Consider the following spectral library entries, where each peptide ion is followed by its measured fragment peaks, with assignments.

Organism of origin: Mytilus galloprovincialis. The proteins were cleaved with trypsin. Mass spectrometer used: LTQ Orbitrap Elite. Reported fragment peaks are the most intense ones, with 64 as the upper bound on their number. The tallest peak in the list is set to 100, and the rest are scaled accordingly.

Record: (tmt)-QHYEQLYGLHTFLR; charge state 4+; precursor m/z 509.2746
101.071 = 8 <Imm-Q>
110.071 = 100 <Imm-H>
120.081 = 14 <Imm-F>
136.076 = 100 <Imm-Y>
175.119 = 18 <y1+>
197.129 = 5
214.155 = 6
230.170 = 14 <intact tag>
240.098 = 5 <int. EQ-H2O>
251.248 = 10
255.261 = 10
258.109 = 7 <int. EQ>
259.275 = 10
261.269 = 11
271.177 = 7 <y2-NH3+>
330.234 = 11 <a1+>
358.229 = 40 <b1+>
435.271 = 12 <y3+>
467.293 = 12 <a2+>
495.288 = 67 <b2+>
536.319 = 49 <y4+>
673.379 = 24 <y5+>
787.394 = 19 <b4+>
843.484 = 24 <y7+>
915.449 = 11 <b5+>
1006.545 = 29 <y8+>
Assignment confidence: 99%

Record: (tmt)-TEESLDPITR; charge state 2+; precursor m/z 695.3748
158.092 = 3 <y1-NH3+>
175.119 = 15 <y1+>
175.156 = 2
183.149 = 9 <int. PI-CO>
186.153 = 2
188.160 = 4
211.145 = 4 <int. PI>
230.170 = 26 <intact tag>
253.242 = 42
255.261 = 44
259.140 = 7 <y2-NH3+>
259.275 = 52
276.166 = 3 <y2+>
303.223 = 2 <a1+>
312.192 = 3 <int. PIT>
330.234 = 3
331.218 = 4 <b1+>
351.311 = 3
358.229 = 3
376.276 = 10
424.265 = 2
432.265 = 3 <a2+>
442.276 = 2
460.260 = 4 <b2+>
468.294 = 3 <y4-H2O+>
469.276 = 9 <y4-NH3+>
473.255 = 15
486.303 = 100 <y4+>
489.363 = 4
560.396 = 2
561.307 = 2 <a3+>
572.323 = 4
584.304 = 3 <y5-NH3+>
589.304 = 8 <b3+>
648.340 = 2 <a4+>
657.319 = 2
676.337 = 15 <b4+>
689.437 = 5
701.367 = 8
761.424 = 4 <a5+>
789.421 = 7 <b5+>
801.447 = 3 <y7+>
802.408 = 2
818.475 = 3
830.412 = 13
832.465 = 6
886.432 = 4 <b6-H2O+>
901.451 = 11
903.438 = 3
904.445 = 71 <b6+>
917.549 = 3
930.483 = 2 <y8+>
950.100 = 2
1014.532 = 7
1031.568 = 4
1059.525 = 3 <y9+>
1139.207 = 2
1200.610 = 2
1215.590 = 4
1218.597 = 2
1231.607 = 8
1232.649 = 14
1233.631 = 13
1234.609 = 16
Assignment confidence: 99%

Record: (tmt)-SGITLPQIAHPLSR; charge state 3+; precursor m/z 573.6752
110.071 = 59 <Imm-H>
115.087 = 11
120.081 = 7
136.076 = 13
157.134 = 8
175.120 = 13 <y1+>
183.149 = 7
198.124 = 8 <int. PQ-CO>
226.119 = 16 <int. PQ>
230.170 = 49 <intact tag>
248.181 = 24
251.248 = 82
253.241 = 79
255.248 = 10
257.255 = 80
261.268 = 100
301.245 = 11
329.239 = 12
339.204 = 8 <int. LPQ>
374.225 = 15 <b2+>
376.275 = 22
414.273 = 6
429.090 = 9
455.262 = 6 <y4-NH3+>
459.313 = 12 <a3+>
472.287 = 56 <y4+>
487.308 = 51 <b3+>
536.129 = 6
539.376 = 12
543.354 = 8
544.331 = 12
547.299 = 9 <int. PQIAH>
560.361 = 13 <a4+>
570.347 = 12 <b4-H2O+>
588.356 = 88 <b4+>
609.346 = 21 <y5+>
652.459 = 16
655.437 = 6
680.383 = 54 <y6+>
701.441 = 60 <b5+>
732.411 = 7
765.544 = 7
793.467 = 30 <y7+>
816.555 = 11
818.493 = 16
824.073 = 8
859.862 = 7
867.546 = 6
897.229 = 6
913.031 = 7
921.523 = 22 <y8+>
926.551 = 17 <b7+>
986.658 = 14
988.660 = 18
989.956 = 9
1018.579 = 43 <y9+>
1060.236 = 6
1063.879 = 6
1147.522 = 7
1208.817 = 7
1436.949 = 8
1498.343 = 7
1557.284 = 8
1730.017 = 8
Assignment confidence: 99%